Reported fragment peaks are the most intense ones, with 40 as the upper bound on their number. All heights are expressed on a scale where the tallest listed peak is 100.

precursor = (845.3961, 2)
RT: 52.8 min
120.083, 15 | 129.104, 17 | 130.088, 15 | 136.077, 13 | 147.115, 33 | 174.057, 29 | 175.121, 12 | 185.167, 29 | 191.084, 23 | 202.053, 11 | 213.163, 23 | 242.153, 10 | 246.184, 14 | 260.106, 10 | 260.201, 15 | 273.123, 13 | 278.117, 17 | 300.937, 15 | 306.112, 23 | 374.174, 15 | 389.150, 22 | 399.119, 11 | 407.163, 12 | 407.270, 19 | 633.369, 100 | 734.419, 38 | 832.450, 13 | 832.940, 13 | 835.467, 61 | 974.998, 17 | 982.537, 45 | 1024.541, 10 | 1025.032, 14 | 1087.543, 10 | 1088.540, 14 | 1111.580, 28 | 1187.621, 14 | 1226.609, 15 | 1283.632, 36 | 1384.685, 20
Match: W[+31.9898]STGDEFTTPEFIK
Match probability: 90%
PTMs: dioxidation on W1
Elemental formula: C77H108N16O27
Theoretical neutral mass: 1688.7570 Da
Precursor error: +12.2 ppm
Bond coverage: 11 of 13
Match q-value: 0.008
Residues whose order the peaks leave open: W1-S2, P10-E11
Interpreted peaks:
- imm(F), 120.083
- y1-H2O, 129.104
- y1-NH3, 130.088
- y1, 147.115
- a1, 191.084
- y2, 260.201
- a2, 278.117
- b2, 306.112
- int. PEF, 374.174
- b3-H2O, 389.150
- b3, 407.163
- y3, 407.270
- y5, 633.369
- y6, 734.419
- y7, 835.467
- y8, 982.537
- y9, 1111.580
- y10, 1226.609
- y11, 1283.632
- y12, 1384.685

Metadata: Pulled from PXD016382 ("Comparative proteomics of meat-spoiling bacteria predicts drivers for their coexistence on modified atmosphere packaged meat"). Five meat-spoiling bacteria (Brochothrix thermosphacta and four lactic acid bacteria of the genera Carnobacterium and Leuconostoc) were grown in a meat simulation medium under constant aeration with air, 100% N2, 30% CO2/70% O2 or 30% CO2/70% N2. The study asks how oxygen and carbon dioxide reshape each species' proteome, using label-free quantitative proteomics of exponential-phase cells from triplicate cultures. Recorded for this sample: material: bacterial cells; medium: meat simulation medium; time: exponential growth phase. The digest was prepared with trypsin. Spectra from Q Exactive HF-X, fragmentation method HCD.